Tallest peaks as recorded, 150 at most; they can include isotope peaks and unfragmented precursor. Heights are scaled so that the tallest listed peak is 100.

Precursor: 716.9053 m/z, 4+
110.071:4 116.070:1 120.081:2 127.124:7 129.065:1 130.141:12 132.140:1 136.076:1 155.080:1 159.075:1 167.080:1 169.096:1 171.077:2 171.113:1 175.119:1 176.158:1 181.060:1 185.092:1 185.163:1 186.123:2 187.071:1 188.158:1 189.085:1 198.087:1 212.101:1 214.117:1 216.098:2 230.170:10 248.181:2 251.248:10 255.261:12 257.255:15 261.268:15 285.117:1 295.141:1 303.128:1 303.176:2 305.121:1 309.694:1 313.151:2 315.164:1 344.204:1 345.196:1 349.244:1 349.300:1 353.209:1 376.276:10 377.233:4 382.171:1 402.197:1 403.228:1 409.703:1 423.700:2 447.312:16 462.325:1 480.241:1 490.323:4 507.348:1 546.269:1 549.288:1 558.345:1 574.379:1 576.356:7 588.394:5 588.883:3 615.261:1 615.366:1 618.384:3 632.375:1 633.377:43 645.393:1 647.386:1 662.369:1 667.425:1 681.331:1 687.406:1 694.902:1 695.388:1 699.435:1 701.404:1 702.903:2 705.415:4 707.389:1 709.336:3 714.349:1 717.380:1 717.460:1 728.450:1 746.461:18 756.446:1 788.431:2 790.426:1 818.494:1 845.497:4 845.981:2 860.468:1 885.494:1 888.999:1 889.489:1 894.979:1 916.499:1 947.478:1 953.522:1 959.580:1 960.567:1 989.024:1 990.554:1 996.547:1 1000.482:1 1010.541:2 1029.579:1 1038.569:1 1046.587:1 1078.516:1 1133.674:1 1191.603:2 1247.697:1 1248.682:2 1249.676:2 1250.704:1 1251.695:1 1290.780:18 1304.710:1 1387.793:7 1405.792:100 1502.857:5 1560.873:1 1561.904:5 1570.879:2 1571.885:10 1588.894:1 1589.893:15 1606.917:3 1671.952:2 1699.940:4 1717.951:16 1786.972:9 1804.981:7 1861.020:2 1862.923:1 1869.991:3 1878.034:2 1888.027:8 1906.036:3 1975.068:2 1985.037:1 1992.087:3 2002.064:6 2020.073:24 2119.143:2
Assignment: [TMT6plex]-FIQSLK[TMT6plex]DDPSQSTNVLGEAK[TMT6plex]
Probability: 0.99
PTMs: a TMT 6/10/11-plex tag on the N-terminus, a TMT 6/10/11-plex tag on K6 and a TMT 6/10/11-plex tag on K20
Formula: C118[13C]12H213N28[15N]3O40
Calculated monoisotopic mass: 2863.5900 Da
Error: +0.7 ppm
Matched intensity: 54%
Bond coverage: 16 of 19
From protein: Immunoglobulin G-binding protein A (spa, P38507)
Precursor neutral mass: 2863.592 Da
Order not shown by the fragments: F1-I2, K6-D7, D8-P9
Fragment annotation: imm(F) = 120.08, tag reporter = 127.12, tag reporter = 130.14, internal GE-CO = 159.08, internal PS-H2O = 167.08, internal ST-H2O = 171.08, internal LG = 171.11, internal PS = 185.09, internal NV-CO = 186.12, internal GE = 187.07, internal ST = 189.09, internal QS-H2O = 198.09, internal NV = 214.12, internal QS = 216.10, cleaved tag = 230.17, internal SQS-H2O = 285.12, internal PSQ-H2O = 295.14, internal SQS = 303.13, internal PSQ = 313.15, internal TNV = 315.16, a1 = 349.24, y1 = 376.28, internal STNV = 402.20, y2 = 447.31, a2 = 462.33, b2 = 490.32, y3-H2O = 558.35, y3 = 576.36, y4-H2O = 615.37, b3 = 618.38, y4 = 633.38, b4-H2O = 687.41, internal LK[TMT6plex]DD = 701.40, b4 = 705.42, y5-H2O = 728.45, y5 = 746.46, b5 = 818.49, b13 2+ = 953.52, y7 = 959.58, b14 2+ = 1010.54, b7 = 1290.78, b8-H2O = 1387.79, b9 = 1502.86, a10 = 1561.90, b10-H2O = 1571.89, b10 = 1589.89, b11-H2O = 1699.94, b11 = 1717.95, b12-H2O = 1786.97, b12 = 1804.98, a13 = 1878.03, b13-H2O = 1888.03, b13 = 1906.04, a14 = 1992.09, b14-H2O = 2002.06, b14 = 2020.07, b15 = 2119.14

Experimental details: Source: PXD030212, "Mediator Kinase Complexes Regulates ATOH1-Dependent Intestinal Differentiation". Species of origin: Mus musculus. Experimental condition: material: small intestinal organoids. Protease: trypsin. Mass spectrometer used: Orbitrap Exploris 480.